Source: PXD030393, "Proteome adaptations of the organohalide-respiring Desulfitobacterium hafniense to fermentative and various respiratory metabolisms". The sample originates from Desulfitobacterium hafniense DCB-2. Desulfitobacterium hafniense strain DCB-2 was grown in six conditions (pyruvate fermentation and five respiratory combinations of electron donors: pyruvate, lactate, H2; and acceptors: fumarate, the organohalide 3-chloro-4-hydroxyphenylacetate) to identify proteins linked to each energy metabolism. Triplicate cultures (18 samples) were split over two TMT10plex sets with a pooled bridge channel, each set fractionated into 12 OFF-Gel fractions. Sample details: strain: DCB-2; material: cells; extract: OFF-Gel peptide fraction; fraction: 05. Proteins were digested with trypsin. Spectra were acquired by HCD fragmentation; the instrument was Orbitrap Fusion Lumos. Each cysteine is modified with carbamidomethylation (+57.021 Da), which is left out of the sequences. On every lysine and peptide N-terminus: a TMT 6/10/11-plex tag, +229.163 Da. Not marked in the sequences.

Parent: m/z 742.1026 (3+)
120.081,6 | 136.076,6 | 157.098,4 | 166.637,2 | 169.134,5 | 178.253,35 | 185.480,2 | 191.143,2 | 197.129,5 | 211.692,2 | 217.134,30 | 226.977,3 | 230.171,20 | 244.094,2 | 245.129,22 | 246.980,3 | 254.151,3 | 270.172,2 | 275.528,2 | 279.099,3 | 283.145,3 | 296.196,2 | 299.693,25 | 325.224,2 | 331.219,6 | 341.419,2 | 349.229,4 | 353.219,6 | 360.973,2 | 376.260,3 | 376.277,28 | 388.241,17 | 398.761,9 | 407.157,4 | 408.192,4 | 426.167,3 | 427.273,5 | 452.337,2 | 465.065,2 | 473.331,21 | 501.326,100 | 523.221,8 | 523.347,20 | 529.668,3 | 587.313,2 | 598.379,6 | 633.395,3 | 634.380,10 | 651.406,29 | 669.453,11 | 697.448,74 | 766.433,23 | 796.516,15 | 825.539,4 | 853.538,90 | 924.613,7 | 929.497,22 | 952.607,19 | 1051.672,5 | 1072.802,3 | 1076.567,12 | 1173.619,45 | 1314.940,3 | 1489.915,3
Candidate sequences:
  TGIPVVGVVPFYDQFK (very high, 99%)
Precursor mass error: +6.8 ppm
Explained intensity: 85%
Bond coverage: 15 of 15
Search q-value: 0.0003
Source protein: Cobyric acid synthase (cobQ, B8G242)
Residues: 222-237
Organism: Desulfitobacterium hafniense
Residues whose order the peaks leave open: none
Peaks accounted for: 501.326 = b3 | 853.538 = b7 | 697.448 = b5 | 1173.619 = y7 | 217.134 = internal PF-CO | 651.406 = y3 | 376.277 = y1 | 766.433 = y4 | 929.497 = y5 | 245.129 = internal PF | 473.331 = a3 | 523.347 = y2 | 230.171 = whole tag | 952.607 = b8 | 388.241 = b2 | 796.516 = b6 | 1076.567 = y6 | 669.453 = a5 | 634.380 = y3-NH3 | 523.221 = internal PFYD | 924.613 = a8 | 120.081 = Imm-F | 136.076 = Imm-Y | 598.379 = b4 | 331.219 = b1 | 353.219 = internal PVVG | 1051.672 = b9 | 169.134 = internal PV-CO | 197.129 = internal PV | 408.192 = internal PFY | 157.098 = internal VG | 825.539 = a7 | 407.157 = internal YDQ | 279.099 = internal YD | 426.167 = internal FYD | 633.395 = y3-H2O | 587.313 = y7++ | 296.196 = internal PVV | 244.094 = internal DQ